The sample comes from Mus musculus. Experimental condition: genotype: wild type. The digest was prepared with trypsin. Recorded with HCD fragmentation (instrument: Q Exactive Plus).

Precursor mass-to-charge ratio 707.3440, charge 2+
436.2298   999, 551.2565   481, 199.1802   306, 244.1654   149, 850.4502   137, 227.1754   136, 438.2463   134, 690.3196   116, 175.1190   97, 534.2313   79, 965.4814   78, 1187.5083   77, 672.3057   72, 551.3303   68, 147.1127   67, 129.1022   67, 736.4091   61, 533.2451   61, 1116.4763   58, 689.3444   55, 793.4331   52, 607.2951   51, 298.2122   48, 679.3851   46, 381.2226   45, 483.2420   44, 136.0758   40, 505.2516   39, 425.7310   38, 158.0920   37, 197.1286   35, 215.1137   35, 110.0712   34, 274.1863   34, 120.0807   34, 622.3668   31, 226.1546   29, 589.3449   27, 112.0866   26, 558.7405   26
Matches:
1. IIAC(triox)DGGGGALGHPK - 90%
Calculated mass: 1412.6718 Da | Bonds covered: 13 of 14 | Protein: NADH dehydrogenase [ubiquinone] iron-sulfur protein 6, mitochondrial (Ndufs6, P52503) | Position in protein: 76-90 | Organism: Mus musculus | Neutral mass: 1412.673 Da
Matched peaks:
- a2+, 199.1802
- y2+, 244.1654
- y10+, 850.4502
- b2+, 227.1754
- y4+, 438.2463
- y11+, 965.4814
- y13+, 1187.5083
- y5+, 551.3303
- y1+, 147.1127
- y1-H2O+, 129.1022
- y8+, 736.4091
- y12+, 1116.4763
- y9+, 793.4331
- b3+, 298.2122
- y7+, 679.3851
- y3+, 381.2226
- y11++, 483.2420
- y10++, 425.7310
- immonium H, 110.0712
- y6+, 622.3668
- y2-H2O+, 226.1546
- y12++, 558.7405